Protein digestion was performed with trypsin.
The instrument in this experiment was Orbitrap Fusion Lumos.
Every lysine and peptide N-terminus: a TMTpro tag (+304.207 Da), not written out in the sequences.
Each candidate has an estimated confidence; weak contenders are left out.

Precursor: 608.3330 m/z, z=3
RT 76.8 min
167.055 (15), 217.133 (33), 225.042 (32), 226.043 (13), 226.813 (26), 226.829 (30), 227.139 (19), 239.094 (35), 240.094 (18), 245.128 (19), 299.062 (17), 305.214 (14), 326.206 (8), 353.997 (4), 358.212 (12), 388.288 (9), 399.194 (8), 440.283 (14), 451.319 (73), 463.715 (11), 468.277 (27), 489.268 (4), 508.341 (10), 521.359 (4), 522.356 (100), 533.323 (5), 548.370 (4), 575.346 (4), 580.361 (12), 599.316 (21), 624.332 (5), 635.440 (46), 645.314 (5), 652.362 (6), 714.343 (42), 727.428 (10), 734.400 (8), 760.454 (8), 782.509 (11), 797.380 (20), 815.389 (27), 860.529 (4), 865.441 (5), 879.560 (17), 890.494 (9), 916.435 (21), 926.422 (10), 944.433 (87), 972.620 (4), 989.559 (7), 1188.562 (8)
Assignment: YMN(deam)TEPFLAK (confidence 99%)
Modified residues: deamidation on N3; Chemical formula: C72[13C]14H133N13[15N]4O23S; Precursor mass error: -3.3 ppm; Intensity explained: 63%; Bonds covered: 9 of 9; Protein: Isocitrate dehydrogenase [NADP] (icdA, Q6MH39); Residues whose order the peaks leave open: none
Explained peaks: 217.133 internal-PF-CO, 245.128 internal-PF, 305.214 intact tag, 358.212 internal-PFL, 440.283 y5++, 451.319 y1+, 468.277 b1+, 522.356 y2+, 599.316 b2+, 635.440 y3+, 714.343 b3+, 782.509 y4+, 797.380 b4-H2O+, 815.389 b4+, 879.560 y5+, 916.435 a5+, 926.422 b5-H2O+, 944.433 b5+, 1188.562 b7+